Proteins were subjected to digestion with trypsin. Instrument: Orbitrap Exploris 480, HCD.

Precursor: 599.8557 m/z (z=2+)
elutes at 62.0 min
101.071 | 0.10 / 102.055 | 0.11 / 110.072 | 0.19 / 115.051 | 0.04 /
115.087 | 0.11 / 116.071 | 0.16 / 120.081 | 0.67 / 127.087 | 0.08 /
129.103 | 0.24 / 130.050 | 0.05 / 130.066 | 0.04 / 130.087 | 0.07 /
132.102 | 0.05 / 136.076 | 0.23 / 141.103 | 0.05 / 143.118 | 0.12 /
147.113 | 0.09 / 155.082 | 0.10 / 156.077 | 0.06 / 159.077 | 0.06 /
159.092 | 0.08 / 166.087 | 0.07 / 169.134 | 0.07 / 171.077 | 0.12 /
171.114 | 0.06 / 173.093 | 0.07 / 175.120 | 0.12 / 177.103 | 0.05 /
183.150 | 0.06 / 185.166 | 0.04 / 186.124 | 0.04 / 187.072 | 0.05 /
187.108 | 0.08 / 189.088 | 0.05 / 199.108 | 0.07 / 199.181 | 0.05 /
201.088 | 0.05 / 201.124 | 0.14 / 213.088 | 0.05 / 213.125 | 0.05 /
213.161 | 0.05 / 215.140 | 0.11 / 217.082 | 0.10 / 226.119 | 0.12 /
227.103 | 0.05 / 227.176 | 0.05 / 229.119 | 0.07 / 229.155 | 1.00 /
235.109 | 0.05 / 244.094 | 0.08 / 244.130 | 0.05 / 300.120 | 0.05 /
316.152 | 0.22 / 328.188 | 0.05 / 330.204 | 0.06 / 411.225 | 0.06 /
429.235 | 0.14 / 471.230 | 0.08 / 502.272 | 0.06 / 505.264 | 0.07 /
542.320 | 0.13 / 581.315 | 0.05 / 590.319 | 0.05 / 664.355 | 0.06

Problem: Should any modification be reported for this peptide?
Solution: No, none.

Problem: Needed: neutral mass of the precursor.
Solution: 1197.697 Da, obtained as 2 × (m/z − 1.00728).

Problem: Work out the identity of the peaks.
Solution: 132.102 = y1+ | 229.155 = y2+ | 330.204 = y3+ | 217.082 = b2+ | 316.152 = b3+ | 429.235 = b4+ | 542.320 = b5+ | 411.225 = b4-H2O+ | 189.088 = a2+ | 328.188 = internal DVL

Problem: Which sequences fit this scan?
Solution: TDVLLLDVTPL
Conf.: 99%

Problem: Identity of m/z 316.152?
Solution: The ion at m/z 316.152 is b3+, corresponding to the first 3 residues (TDV), charge 1+.